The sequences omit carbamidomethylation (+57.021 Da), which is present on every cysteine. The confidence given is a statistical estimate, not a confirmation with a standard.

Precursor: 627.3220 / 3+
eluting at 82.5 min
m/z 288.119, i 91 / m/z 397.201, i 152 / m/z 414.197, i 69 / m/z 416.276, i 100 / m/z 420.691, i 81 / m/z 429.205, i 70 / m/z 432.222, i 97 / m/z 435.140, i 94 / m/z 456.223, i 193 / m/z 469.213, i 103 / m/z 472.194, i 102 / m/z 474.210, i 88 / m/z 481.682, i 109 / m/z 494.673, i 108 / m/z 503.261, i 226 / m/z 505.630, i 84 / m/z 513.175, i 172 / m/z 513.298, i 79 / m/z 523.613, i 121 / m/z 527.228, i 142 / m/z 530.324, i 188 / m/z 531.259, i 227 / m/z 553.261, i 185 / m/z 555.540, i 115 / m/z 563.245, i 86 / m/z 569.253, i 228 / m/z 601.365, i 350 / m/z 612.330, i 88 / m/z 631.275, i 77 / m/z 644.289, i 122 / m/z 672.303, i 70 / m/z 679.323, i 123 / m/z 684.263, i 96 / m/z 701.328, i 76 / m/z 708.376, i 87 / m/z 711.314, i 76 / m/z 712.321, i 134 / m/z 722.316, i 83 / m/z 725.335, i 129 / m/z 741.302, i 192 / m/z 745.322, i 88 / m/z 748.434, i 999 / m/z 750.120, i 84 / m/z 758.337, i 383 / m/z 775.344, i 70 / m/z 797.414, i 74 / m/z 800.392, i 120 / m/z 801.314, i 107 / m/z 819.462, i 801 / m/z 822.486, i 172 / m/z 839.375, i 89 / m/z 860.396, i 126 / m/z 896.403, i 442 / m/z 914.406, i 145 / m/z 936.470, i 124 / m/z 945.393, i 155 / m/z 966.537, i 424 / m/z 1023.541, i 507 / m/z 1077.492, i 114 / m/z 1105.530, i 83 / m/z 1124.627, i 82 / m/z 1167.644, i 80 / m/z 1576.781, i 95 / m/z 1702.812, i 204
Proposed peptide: NATADIGDVGFAFANVAVK
Estimated confidence: 0.90
Alternatives: none close
Modifications: none; Precursor error: -1.8 ppm; Matched intensity: 44%; Cleavages seen: 7 of 18; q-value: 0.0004; Observed mass: 1878.944 Da
Interpreted peaks:
* 530.32 = y5+
* 601.37 = y6+
* 748.43 = y7+
* 819.46 = y8+
* 966.54 = y9+
* 797.41 = y16++
* 758.34 = b8+
* 914.41 = b10+
* 513.30 = y5-NH3+
* 1576.78 = y16-NH3+
* 569.25 = b6-NH3+
* 741.30 = b8-NH3+
* 839.38 = b9-H2O+
* 896.40 = b10-H2O+
* 288.12 = int TAD
* 432.22 = int FANV

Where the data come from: The digesting enzyme was trypsin. Mass spectrometer: timsTOF Pro.